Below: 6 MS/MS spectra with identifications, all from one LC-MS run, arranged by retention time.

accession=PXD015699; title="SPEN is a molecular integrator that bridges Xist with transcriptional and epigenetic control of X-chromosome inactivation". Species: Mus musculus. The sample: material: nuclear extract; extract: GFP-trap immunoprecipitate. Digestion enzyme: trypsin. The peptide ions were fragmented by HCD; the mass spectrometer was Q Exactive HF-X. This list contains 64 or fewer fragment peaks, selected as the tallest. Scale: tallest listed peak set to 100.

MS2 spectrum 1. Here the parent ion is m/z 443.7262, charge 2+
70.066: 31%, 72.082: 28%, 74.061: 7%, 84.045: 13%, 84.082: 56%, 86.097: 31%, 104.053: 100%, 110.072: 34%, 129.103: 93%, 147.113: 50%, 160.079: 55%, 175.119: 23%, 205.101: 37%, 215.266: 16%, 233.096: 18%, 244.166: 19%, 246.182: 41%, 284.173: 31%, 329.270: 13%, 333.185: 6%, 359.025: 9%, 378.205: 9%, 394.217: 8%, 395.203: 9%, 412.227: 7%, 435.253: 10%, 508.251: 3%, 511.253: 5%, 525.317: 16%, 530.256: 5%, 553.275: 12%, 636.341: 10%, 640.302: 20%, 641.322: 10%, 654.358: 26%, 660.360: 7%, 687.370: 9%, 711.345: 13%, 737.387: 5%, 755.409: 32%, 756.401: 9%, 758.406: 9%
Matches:
1. MTEIQHK (confident)
Molecular formula: C37H63N11O12S; Source protein: ATP-dependent RNA helicase DDX18 (Ddx18, Q8K363); Order not shown by the fragments: none
Annotation:
- 74.061: immonium T
- 84.045: immonium E-H2O
- 84.082: immonium K-NH3
- 86.097: immonium L/I
- 104.053: immonium M
- 110.072: immonium H
- 129.103: y1-H2O+
- 147.113: y1+
- 205.101: a2+
- 233.096: b2+
- 284.173: y2+
- 378.205: y6++
- 395.203: y3-NH3+
- 412.227: y3+
- 508.251: internal EIQH
- 525.317: y4+
- 636.341: y5-H2O+
- 654.358: y5+
- 737.387: y6-H2O+
- 755.409: y6+

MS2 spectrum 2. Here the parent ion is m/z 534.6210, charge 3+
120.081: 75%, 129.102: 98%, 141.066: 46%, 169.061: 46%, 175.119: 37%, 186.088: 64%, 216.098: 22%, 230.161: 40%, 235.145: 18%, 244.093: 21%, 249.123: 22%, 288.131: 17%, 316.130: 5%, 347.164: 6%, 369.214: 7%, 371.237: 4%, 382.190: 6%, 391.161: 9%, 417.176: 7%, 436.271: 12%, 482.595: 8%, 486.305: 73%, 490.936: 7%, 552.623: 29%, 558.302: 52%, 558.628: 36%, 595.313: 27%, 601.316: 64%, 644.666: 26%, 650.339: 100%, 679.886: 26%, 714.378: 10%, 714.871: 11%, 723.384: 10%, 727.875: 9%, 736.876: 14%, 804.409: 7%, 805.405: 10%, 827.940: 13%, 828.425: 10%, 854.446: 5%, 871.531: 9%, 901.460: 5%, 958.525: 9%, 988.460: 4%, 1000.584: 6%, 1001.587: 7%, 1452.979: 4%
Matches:
1. NETEKESGLKPTLR (fairly confident)
Molecular formula: C67H116N20O25; Order not shown by the fragments: N1-E2, T3-K5, S7-L9, P11-L13
Annotation:
- 175.119: y1+
- 216.098: a2+
- 235.145: y4-NH3++
- 244.093: b2+
- 371.237: y3-H2O+
- 436.271: y8++
- 486.305: y4+
- 679.886: y12++
- 714.378: b13++
- 871.531: y8+
- 988.460: b9+
- 1000.584: y9+
- 1001.587: y9+ 13C

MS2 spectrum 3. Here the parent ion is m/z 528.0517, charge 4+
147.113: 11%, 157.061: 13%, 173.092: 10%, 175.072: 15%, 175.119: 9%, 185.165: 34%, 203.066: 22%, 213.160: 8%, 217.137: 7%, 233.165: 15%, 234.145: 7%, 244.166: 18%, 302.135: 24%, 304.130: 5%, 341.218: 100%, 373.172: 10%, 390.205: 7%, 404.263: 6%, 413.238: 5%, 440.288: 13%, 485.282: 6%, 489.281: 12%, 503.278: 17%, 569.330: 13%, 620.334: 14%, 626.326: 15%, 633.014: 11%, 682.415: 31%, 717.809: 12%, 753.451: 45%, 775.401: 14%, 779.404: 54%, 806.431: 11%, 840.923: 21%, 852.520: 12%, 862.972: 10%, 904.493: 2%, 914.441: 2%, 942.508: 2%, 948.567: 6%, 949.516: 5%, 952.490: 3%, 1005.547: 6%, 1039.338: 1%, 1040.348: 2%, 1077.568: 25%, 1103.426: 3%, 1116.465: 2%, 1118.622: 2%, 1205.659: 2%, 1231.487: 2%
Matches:
1. VITALVERTPHIPYRESK (fairly confident)
Molecular formula: C95H157N27O27; Source protein: Kinesin-like protein KIF11 (Kif11, Q6P9P6); Order not shown by the fragments: V1-I2, T3-A4, V6-I12, P13-E16
Annotation:
- 147.113: y1+
- 173.092: y3-H2O++
- 185.165: a2+
- 213.160: b2+
- 234.145: y2+
- 390.205: y6++
- 413.238: internal ALVE
- 633.014: y16+++
- 779.404: y6+
- 806.431: y13++
- 862.972: y14++
Probably mixed in: SDVALEVPPK/2 at m/z 527.79, with b2+ 203.066, y2+ 244.166, b3+ 302.135, y3+ 341.218, b4+ 373.172, y4+ 440.288, y5+ 569.330, y6+ 682.415, y7+ 753.451, y8+ 852.520

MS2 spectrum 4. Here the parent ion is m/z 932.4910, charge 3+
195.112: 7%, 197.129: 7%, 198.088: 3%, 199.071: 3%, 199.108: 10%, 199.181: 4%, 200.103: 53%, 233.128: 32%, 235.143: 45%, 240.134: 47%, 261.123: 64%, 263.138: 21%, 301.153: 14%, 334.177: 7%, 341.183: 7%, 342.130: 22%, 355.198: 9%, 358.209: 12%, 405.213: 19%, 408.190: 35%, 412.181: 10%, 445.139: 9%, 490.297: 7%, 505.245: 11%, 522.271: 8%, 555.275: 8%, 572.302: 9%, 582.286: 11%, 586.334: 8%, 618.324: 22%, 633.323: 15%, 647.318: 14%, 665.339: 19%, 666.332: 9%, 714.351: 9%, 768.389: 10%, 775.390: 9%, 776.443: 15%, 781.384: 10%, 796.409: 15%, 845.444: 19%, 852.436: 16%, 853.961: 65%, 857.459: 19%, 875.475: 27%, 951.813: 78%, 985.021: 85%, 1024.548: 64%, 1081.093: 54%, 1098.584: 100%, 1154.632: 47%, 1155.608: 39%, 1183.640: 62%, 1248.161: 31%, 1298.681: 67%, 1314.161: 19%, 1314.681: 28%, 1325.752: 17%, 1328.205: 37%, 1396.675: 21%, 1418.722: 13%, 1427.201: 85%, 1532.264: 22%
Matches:
1. AQTEGINISEEALNHLGEIGTKTTLR (fairly confident)
Molecular formula: C118H199N35O43; Source protein: RuvB-like 1 (Ruvbl1, P60122); Order not shown by the fragments: A1-Q2, G5-I6, N7-I8, S9-N14, H15-K22, T23-R26
Annotation:
- 200.103: b2+
- 301.153: b3+
- 412.181: b4-H2O+
- 490.297: y4+
- 582.286: b6-H2O+
- 586.334: y11-NH3++
- 985.021: y18++
- 1098.584: y20++
- 1183.640: y22++
- 1248.161: y23++
- 1298.681: y24++
- 1325.752: y12+

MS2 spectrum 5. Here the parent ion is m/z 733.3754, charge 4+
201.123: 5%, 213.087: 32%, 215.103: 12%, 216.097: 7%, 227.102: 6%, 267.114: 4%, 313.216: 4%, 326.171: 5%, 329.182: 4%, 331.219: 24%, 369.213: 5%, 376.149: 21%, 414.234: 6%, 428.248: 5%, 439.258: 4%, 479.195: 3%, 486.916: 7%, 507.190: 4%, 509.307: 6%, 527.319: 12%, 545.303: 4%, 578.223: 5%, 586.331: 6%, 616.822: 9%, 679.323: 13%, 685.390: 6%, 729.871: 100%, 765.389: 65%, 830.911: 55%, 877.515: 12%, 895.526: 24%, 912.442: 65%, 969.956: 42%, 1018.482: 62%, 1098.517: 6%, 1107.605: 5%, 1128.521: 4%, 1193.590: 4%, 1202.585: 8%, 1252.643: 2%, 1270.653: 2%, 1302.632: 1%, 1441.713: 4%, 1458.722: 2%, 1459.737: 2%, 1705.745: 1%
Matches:
1. VDAKLPIGTPDYMAPEVLTVMNEDRR (fairly confident)
Molecular formula: C127H208N34O41S2; Source protein: Citron Rho-interacting kinase (Cit, P49025); Order not shown by the fragments: V1-D2, A3-K4, P6-T9, P15-E16, V17-D24
Annotation:
- 201.123: internal TV
- 213.087: internal PD
- 215.103: b2+
- 227.102: internal PE
- 326.171: internal PEV
- 331.219: y2+
- 369.213: internal PIGT
- 376.149: internal PDY
- 414.234: b4+
- 428.248: internal DAKL
- 439.258: b9-H2O++
- 486.916: y12+++
- 507.190: internal PDYM
- 509.307: b5-H2O+
- 527.319: b5+
- 545.303: b11-H2O++
- 578.223: internal PDYMA
- 616.822: y10++
- 679.323: y17+++
- 729.871: y12++
- 765.389: y13++
- 830.911: y14++
- 877.515: b9-H2O+
- 895.526: b9+
- 912.442: y15++
- 969.956: y16++
- 1018.482: y17++
- 1107.605: b11+
- 1202.585: y21++
- 1441.713: y12-NH3+

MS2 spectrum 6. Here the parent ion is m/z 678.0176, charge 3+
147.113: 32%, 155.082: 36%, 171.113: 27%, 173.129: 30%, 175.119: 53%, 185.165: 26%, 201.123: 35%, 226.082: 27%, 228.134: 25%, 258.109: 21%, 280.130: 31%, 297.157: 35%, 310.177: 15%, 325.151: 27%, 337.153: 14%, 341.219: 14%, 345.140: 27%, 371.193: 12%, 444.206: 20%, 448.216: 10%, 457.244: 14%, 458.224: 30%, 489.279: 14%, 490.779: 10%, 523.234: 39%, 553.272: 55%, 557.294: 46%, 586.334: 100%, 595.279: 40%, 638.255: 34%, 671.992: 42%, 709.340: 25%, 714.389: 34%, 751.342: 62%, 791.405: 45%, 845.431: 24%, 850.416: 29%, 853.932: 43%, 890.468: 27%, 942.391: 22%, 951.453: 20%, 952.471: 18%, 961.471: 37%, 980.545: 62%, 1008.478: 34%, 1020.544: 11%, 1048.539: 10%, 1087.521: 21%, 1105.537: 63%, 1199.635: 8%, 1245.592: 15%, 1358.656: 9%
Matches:
1. VSEQIVIGTPGTVLDWCSK (confident)
Molecular formula: C90H146N22O29S; Order not shown by the fragments: V1-Q4, V6-T9, C17-S18
Annotation:
- 147.113: y1+
- 337.153: y3+
- 341.219: internal QIV
- 345.140: internal SEQ
- 371.193: internal EQI
- 444.206: b4+
- 458.224: internal SEQI
- 523.234: y4+
- 553.272: y10++
- 557.294: b5+
- 595.279: y11-NH3++
- 638.255: y5+
- 751.342: y6+
- 850.416: y7+
- 951.453: y8+
- 1008.478: y9+
- 1087.521: y10-H2O+
- 1105.537: y10+
- 1245.592: y12-H2O+
- 1358.656: y13-H2O+